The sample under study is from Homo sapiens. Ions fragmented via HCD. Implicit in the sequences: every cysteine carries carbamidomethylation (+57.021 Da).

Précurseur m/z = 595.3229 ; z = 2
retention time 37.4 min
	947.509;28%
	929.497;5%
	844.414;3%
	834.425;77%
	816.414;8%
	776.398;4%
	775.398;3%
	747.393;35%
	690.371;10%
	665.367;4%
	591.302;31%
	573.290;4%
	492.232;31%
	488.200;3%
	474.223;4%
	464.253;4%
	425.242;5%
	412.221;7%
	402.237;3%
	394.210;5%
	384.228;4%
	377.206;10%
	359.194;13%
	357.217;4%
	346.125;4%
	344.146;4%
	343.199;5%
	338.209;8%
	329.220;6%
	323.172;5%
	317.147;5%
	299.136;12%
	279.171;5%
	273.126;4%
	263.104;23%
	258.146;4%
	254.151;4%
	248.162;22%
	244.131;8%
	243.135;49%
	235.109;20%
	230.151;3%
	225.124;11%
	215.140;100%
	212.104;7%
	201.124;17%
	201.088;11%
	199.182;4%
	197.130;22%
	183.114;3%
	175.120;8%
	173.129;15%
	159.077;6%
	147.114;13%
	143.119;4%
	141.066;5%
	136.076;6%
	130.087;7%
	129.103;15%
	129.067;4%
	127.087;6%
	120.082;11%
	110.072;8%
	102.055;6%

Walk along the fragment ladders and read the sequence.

The neutral mass is 1188.631 Da for the 2+ precursor at m/z 595.3229.

y-ion ladder, read starting at the C-terminus, from H2O plus a proton (19.018):
y1 147.114: +128.096 = K
y2 248.162: +101.048 = T
y3 377.206: +129.044 = maybe E
y4 492.232: +115.026 = D
y5 591.302: +99.070 = V
y6 690.371: +99.069 = V
y7 747.393: +57.022 = G
y8 834.425: +87.032 = S
y9 947.509: +113.084 = L/I
Last y ion to whole peptide (MH+): 242.13 = a gap that could be E + L/I, or K + N

Combined: <242.13>LSGVVD<129.044>TK. These steps give only the mass of each gap. L is written for L/I.

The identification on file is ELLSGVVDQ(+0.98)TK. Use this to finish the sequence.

242.13: EL, 242.127 by calculation
129.044: Q(+0.98), 129.043 by calculation
The whole peptide comes to 1188.624 Da, against 1188.631 measured.

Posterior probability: 99%
Fragment matches: 102.055 is a1, 129.103 is y1-H2O, 130.087 is y1-NH3, 147.114 is y1, 173.129 is int(LS-CO), 183.114 is int(LS-H2O), 201.124 is int(LS), 215.140 is a2, 225.124 is b2-H2O, 230.151 is y2-H2O, 243.135 is b2, 244.131 is int(SGV), 248.162 is y2, 258.146 is int(LSG), 338.209 is b3-H2O, 343.199 is int(SGVV), 344.146 is int(VDQ(+0.98)), 346.125 is int(DQ(+0.98)T), 357.217 is int(LSGV), 359.194 is y3-H2O, 377.206 is y3, 425.242 is b4-H2O, 474.223 is y4-H2O, 492.232 is y4, 573.290 is y5-H2O, 591.302 is y5, 690.371 is y6, 747.393 is y7, 816.414 is y8-H2O, 834.425 is y8, 929.497 is y9-H2O, 947.509 is y9